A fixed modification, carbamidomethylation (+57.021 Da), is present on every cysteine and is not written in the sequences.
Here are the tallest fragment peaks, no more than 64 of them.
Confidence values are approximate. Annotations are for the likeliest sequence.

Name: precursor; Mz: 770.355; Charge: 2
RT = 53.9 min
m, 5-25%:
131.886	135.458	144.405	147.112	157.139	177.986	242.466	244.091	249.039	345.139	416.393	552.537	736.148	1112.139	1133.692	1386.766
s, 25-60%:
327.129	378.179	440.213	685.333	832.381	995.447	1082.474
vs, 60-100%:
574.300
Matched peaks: 147.112 is y1 +K, 378.179 is y3 +CA, 574.300 is y5 +PV, 832.381 is y7 +EE, 995.447 is y8 +Y, 1082.474 is y9 +S, 244.091 is b3 +GDA, 345.139 is b4 +T, 685.333 is y6-H2O, 327.129 is b4-H2O, 440.213 is b5-H2O
Call: GDATLSYEEPVCAK
Assignment confidence: almost certain, 99%
Modified residues: only the fixed ones | Calculated mass: 1538.6923 Da | Explained intensity: 66% | Bond coverage: 8 of 13 | Protein: EWS RNA-binding protein 1b (ewsr1b, A0A671V4D0) | Protein positions: 371-384 | Taxon: Sparus aurata | Neutral mass: 1538.695 Da

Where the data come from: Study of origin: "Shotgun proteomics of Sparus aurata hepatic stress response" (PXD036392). Taxon: Sparus aurata. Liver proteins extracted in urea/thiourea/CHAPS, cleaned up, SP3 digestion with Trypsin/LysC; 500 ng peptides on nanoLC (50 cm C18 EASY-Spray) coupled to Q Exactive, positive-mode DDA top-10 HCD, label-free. Conditions of this sample: material: liver; trial: net handling; time: 45 days. Digest: trypsin. The data come from Q Exactive.